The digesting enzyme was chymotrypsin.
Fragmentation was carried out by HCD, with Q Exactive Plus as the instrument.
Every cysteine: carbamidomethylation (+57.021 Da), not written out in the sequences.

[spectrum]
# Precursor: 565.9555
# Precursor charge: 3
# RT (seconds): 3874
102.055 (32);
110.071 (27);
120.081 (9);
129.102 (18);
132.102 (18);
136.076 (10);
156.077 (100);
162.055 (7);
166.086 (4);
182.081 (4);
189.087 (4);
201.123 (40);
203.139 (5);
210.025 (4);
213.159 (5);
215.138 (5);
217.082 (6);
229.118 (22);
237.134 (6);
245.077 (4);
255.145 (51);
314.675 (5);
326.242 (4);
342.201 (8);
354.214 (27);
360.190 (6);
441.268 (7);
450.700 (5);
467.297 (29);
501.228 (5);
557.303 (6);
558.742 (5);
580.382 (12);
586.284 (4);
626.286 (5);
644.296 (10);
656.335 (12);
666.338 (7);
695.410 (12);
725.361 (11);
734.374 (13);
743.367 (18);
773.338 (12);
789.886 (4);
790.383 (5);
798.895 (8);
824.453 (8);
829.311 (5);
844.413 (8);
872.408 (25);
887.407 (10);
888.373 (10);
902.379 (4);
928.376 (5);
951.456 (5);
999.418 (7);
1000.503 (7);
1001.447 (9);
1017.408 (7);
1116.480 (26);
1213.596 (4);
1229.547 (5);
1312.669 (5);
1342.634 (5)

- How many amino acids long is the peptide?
  It has 15 residues.

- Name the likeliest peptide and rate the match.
  VEAREASEEDLLVVH - 99%

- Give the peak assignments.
  156.077 = y1+, 255.145 = y2+, 201.123 = a2+, 102.055 = imm E, 467.297 = y4+, 110.071 = imm H, 354.214 = y3+, 1116.480 = b10+, 872.408 = b8+, 229.118 = b2+, 743.367 = b7+, 734.374 = y13++, 656.335 = b6+, 695.410 = y6+, 580.382 = y5+, 725.361 = b7-H2O+, 1001.447 = b9+, 824.453 = y7+, 798.895 = y14++, 844.413 = a8+, 342.201 = internal-DLL, 441.268 = internal-DLLV, 237.134 = y2-H2O+, 217.082 = internal-SE, 213.159 = internal-LV, 558.742 = b10++, 1342.634 = b12+, 790.383 = y14-NH3++, 501.228 = b9++, 789.886 = y14-H2O++, 326.242 = internal-LLV, 189.087 = internal-SE-CO, 245.077 = internal-ED

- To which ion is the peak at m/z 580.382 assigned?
  m/z: 580.382 | Ion: y5+ | Description: the last 5 residues (LLVVH), charge 1+

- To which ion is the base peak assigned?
  For m/z 156.077, the assignment is y1+: the last residue (H), charge 1+.